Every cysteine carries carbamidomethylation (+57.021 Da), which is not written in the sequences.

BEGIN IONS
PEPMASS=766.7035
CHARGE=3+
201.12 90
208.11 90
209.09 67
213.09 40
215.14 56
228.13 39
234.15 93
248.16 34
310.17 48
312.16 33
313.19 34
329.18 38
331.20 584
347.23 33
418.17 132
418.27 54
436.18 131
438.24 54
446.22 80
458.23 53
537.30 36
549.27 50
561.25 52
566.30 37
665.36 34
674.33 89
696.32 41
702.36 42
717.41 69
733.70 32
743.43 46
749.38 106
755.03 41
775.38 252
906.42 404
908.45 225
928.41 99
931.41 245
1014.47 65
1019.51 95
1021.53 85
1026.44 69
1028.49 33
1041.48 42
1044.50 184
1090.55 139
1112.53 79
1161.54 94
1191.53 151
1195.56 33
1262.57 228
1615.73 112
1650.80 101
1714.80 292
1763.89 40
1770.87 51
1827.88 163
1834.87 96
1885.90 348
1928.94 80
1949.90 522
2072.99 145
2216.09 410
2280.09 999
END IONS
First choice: no reliable match

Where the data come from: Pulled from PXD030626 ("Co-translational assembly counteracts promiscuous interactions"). The sample was sourced from Saccharomyces cerevisiae. Experimental condition: material: affinity pull-down eluate. Digestion: trypsin. These spectra were measured on Orbitrap Fusion Lumos. Fragment m/z values are singly charged equivalents where a charge could be assigned, and as recorded otherwise.